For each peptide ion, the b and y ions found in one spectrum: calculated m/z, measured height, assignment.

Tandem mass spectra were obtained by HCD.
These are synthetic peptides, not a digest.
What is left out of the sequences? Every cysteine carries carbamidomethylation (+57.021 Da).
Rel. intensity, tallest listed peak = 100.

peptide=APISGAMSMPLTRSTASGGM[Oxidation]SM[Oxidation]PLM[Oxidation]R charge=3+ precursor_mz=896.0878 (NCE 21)
169.097	30	b(2)
175.119	6	y(1)
282.181	31	b(3)
369.213	23	b(4)
426.235	13	b(5)
497.272	27	b(6)
532.291	19	y(4)
557.738	4	y(10)^2+
628.312	28	b(7)
715.344	14	b(8)
751.379	10	b(15)^2+
786.897	12	b(16)^2+
830.413	13	b(17)^2+
872.413	48	y(16)^2+
887.435	14	b(19)^2+
920.939	82	y(17)^2+
943.438	8	b(10)
960.952	100	b(20)^2+
986.460	23	y(18)^2+
1029.976	63	y(19)^2+
1077.986	14	b(22)^2+
1095.496	35	y(20)^2+
1114.469	7	y(10)
1131.014	15	y(21)^2+
1159.525	37	y(22)^2+
1203.041	62	y(23)^2+
1259.583	25	y(24)^2+

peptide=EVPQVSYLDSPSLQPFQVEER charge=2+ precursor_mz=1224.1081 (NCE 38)
175.119	41	y(1)
229.118	10	b(2)
304.162	50	y(2)
433.204	25	y(3)
454.230	14	b(4)
532.273	19	y(4)
553.298	4	b(5)
640.330	1	b(6)
660.331	13	y(5)
803.393	10	b(7)
807.400	5	y(6)
904.447	100	y(15)^2+
904.452	100	y(7)
1032.511	18	y(8)
1145.595	8	y(9)
1215.589	1	b(11)
1232.627	8	y(10)
1329.680	64	y(11)
1416.712	76	y(12)
1531.739	34	y(13)
1644.823	20	y(14)
1807.886	8	y(15)
1894.918	13	y(16)
1993.987	3	y(17)

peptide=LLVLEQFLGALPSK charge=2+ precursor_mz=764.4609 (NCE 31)
147.113	8	y(1)
227.175	100	b(2)
234.145	8	y(2)
326.244	51	b(3)
331.198	88	y(3)
439.328	5	b(4)
444.282	21	y(4)
480.779	1	y(9)^2+
515.319	7	y(5)
568.370	4	b(5)
572.340	32	y(6)
685.424	20	y(7)
696.429	3	b(6)
832.493	20	y(8)
843.497	4	b(7)
956.582	3	b(8)
960.551	23	y(9)
1013.603	1	b(9)
1084.640	4	b(10)
1089.594	35	y(10)
1202.678	37	y(11)
1301.746	17	y(12)

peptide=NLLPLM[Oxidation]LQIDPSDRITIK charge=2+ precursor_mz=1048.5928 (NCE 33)
147.113	6	y(1)
228.134	43	b(2)
260.197	2	y(2)
341.218	34	b(3)
361.245	2	y(3)
438.271	3	b(4)
630.430	14	y(5)
698.391	3	b(6)
773.419	7	y(13)^2+
878.487	57	y(15)^2+
929.541	100	y(8)
935.029	14	y(16)^2+
1044.568	22	y(9)
1157.652	17	y(10)
1285.711	13	y(11)
1398.795	12	y(12)
1545.830	2	y(13)
1755.967	6	y(15)

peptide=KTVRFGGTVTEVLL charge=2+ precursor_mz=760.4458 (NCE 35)
132.102	5	y(1)
245.186	33	y(2)
424.243	9	b(8)^2+
473.777	22	b(9)^2+
485.319	8	b(4)
524.301	36	b(10)^2+
588.822	100	b(11)^2+
638.356	30	b(12)^2+
689.409	2	b(6)
694.898	4	b(13)^2+
746.431	4	b(7)
847.478	12	b(8)
946.547	25	b(9)
1047.595	10	b(10)
1176.637	69	b(11)
1275.706	17	b(12)